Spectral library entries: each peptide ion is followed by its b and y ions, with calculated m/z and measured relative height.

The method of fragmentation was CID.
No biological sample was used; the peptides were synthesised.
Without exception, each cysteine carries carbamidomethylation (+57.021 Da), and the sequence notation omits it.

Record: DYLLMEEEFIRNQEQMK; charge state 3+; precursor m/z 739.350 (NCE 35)
268.131 | 0.8% <y4++>
278.153 | 1.9% <y2>
279.098 | 20.4% <b2>
332.160 | 0.6% <y5++>
389.182 | 1.7% <y6++>
392.182 | 22.8% <b3>
406.212 | 1.1% <y3>
467.232 | 7.9% <y7++>
505.266 | 15.2% <b4>
523.774 | 3.3% <y8++>
535.254 | 2.7% <y4>
597.308 | 18.3% <y9++>
636.306 | 10.5% <b5>
661.830 | 3.2% <y10++>
663.313 | 5.2% <y5>
720.347 | 8.7% <b11++>
726.351 | 12.1% <y11++>
765.349 | 3.6% <b6>
777.356 | 4.4% <y6>
777.369 | 4.4% <b12++>
790.872 | 40.6% <y12++>
841.398 | 4.5% <b13++>
856.393 | 93.1% <y13++>
894.391 | 1.3% <b7>
905.919 | 3.7% <b14++>
912.935 | 100.0% <y14++>
933.457 | 0.5% <y7>
969.477 | 88.8% <y15++>
969.949 | 88.8% <b15++>
1023.434 | 2.8% <b8>
1035.469 | 2.5% <b16++>
1046.541 | 0.4% <y8>
1170.502 | 0.6% <b9>
1283.586 | 2.7% <b10>

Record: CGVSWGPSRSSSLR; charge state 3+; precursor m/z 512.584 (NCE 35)
175.119 | 2.0% <y1>
188.121 | 0.2% <y3++>
218.059 | 10.8% <b2>
275.153 | 0.7% <y5++>
288.203 | 0.6% <y2>
317.128 | 32.9% <b3>
353.204 | 2.9% <y6++>
375.235 | 1.7% <y3>
404.160 | 4.3% <b4>
445.246 | 18.3% <y8++>
462.267 | 1.9% <y4>
473.757 | 54.7% <y9++>
494.227 | 17.4% <b9++>
537.743 | 0.7% <b10++>
549.299 | 2.0% <y5>
566.797 | 28.5% <y10++>
581.259 | 1.0% <b11++>
590.239 | 3.3% <b5>
610.313 | 100.0% <y11++>
624.775 | 1.5% <b12++>
647.261 | 3.0% <b6>
659.847 | 51.1% <y12++>
681.317 | 1.9% <b13++>
688.357 | 20.8% <y13++>
705.400 | 0.6% <y6>
744.313 | 0.2% <b7>
792.432 | 0.1% <y7>
831.345 | 0.2% <b8>
946.506 | 0.2% <y9>
1074.479 | 0.1% <b10>

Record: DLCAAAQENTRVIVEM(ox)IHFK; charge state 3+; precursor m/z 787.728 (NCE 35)
229.118 | 1.3% <b2>
294.181 | 3.3% <y2>
346.183 | 1.2% <y5++>
389.149 | 10.1% <b3>
410.705 | 1.2% <y6++>
431.240 | 3.7% <y3>
460.186 | 7.0% <b4>
460.239 | 7.0% <y7++>
516.781 | 4.0% <y8++>
531.223 | 10.3% <b5>
544.324 | 5.3% <y4>
566.315 | 2.3% <y9++>
602.260 | 9.7% <b6>
615.780 | 16.4% <b11++>
644.366 | 5.9% <y10++>
665.314 | 16.1% <b12++>
691.360 | 10.5% <y5>
694.890 | 6.9% <y11++>
721.856 | 12.4% <b13++>
730.319 | 22.9% <b7>
751.911 | 27.2% <y12++>
771.391 | 23.5% <b14++>
816.432 | 23.1% <y13++>
820.402 | 9.9% <y6>
835.912 | 3.4% <b15++>
859.361 | 5.6% <b8>
880.462 | 45.3% <y14++>
909.430 | 6.1% <b16++>
915.980 | 100.0% <y15++>
919.471 | 39.9% <y7>
951.499 | 97.0% <y16++>
973.404 | 4.4% <b9>
987.017 | 91.0% <y17++>
1032.555 | 11.7% <y8>
1034.501 | 21.8% <b18++>
1067.033 | 49.5% <y18++>
1108.035 | 8.7% <b19++>
1123.575 | 0.8% <y19++>
1131.623 | 3.7% <y9>
1230.553 | 1.8% <b11>
1287.724 | 0.7% <y10>
1329.622 | 3.5% <b12>
1388.772 | 0.4% <y11>
1442.706 | 2.1% <b13>
1502.815 | 0.1% <y12>
1541.774 | 0.4% <b14>
1670.817 | 0.4% <b15>

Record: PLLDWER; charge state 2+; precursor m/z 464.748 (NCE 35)
175.119 | 2.6% <y1>
211.144 | 28.5% <b2>
303.138 | 0.1% <y4++>
304.162 | 1.9% <y2>
324.228 | 6.8% <b3>
359.680 | 0.3% <y5++>
416.222 | 0.9% <y6++>
439.255 | 14.5% <b4>
490.241 | 19.7% <y3>
605.268 | 30.0% <y4>
625.334 | 1.0% <b5>
718.352 | 100.0% <y5>
754.377 | 2.6% <b6>
831.436 | 13.8% <y6>

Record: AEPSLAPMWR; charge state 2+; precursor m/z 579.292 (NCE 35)
175.119 | 1.0% <y1>
201.087 | 1.8% <b2>
298.140 | 0.6% <b3>
361.198 | 0.4% <y2>
385.172 | 1.0% <b4>
387.210 | 0.3% <y6++>
479.252 | 100.0% <y8++>
492.239 | 0.4% <y3>
498.256 | 7.4% <b5>
569.293 | 19.1% <b6>
589.292 | 12.0% <y4>
660.329 | 12.5% <y5>
666.346 | 0.7% <b7>
773.413 | 1.8% <y6>
797.386 | 0.6% <b8>
860.445 | 1.0% <y7>
957.497 | 7.8% <y8>
983.466 | 1.6% <b9>

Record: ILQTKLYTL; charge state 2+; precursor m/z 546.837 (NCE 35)
227.175 | 34.4% <b2>
233.150 | 24.5% <y2>
292.692 | 0.2% <b5++>
349.234 | 0.2% <b6++>
355.234 | 23.2% <b3>
396.213 | 9.7% <y3>
430.766 | 0.7% <b7++>
433.753 | 48.3% <y7++>
456.282 | 11.9% <b4>
481.289 | 28.8% <b8++>
490.295 | 13.0% <y8++>
509.297 | 11.9% <y4>
584.377 | 14.7% <b5>
637.392 | 13.3% <y5>
697.461 | 11.9% <b6>
738.440 | 48.8% <y6>
860.524 | 37.0% <b7>
866.498 | 100.0% <y7>
961.572 | 25.4% <b8>
979.582 | 5.1% <y8>